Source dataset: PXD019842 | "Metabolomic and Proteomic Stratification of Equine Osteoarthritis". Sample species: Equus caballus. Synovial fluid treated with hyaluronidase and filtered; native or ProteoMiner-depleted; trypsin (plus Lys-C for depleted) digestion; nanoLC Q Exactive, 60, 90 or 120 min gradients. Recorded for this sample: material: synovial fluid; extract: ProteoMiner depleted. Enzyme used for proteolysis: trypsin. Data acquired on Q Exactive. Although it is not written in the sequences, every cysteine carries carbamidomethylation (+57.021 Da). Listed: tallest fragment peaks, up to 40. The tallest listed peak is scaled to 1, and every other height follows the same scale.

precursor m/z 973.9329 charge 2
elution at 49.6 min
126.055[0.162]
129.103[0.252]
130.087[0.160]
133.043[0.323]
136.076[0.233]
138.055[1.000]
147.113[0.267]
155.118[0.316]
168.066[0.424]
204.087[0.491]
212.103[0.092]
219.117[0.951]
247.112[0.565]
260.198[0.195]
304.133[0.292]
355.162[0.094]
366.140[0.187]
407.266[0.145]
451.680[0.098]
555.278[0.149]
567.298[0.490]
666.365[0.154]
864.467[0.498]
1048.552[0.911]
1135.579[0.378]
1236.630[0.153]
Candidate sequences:
1) M[Oxidation]VGSCCTSPSPTVCFLK [0.99]
Modifications: oxidation on M1
Formula: C80H131N21O27S4
Precursor error: +5.5 ppm
Intensity explained: 64%
Backbone bonds with an ion: 11 of 16
Observed mass: 1945.851 Da
Specificity: one end was not made by the enzyme
Identified fragments:
126.055[0.162] n/a
129.103[0.252] y1-H2O
130.087[0.160] y1-NH3
133.043[0.323] immonium C(cam)
136.076[0.233] n/a
138.055[1.000] n/a
147.113[0.267] y1
155.118[0.316] n/a
168.066[0.424] n/a
204.087[0.491] n/a
212.103[0.092] n/a
219.117[0.951] a2
247.112[0.565] b2
260.198[0.195] y2
304.133[0.292] b3
355.162[0.094] n/a
366.140[0.187] n/a
407.266[0.145] y3
451.680[0.098] n/a
555.278[0.149] n/a
567.298[0.490] y4
666.365[0.154] y5
864.467[0.498] y7
1048.552[0.911] y9
1135.579[0.378] y10
1236.630[0.153] y11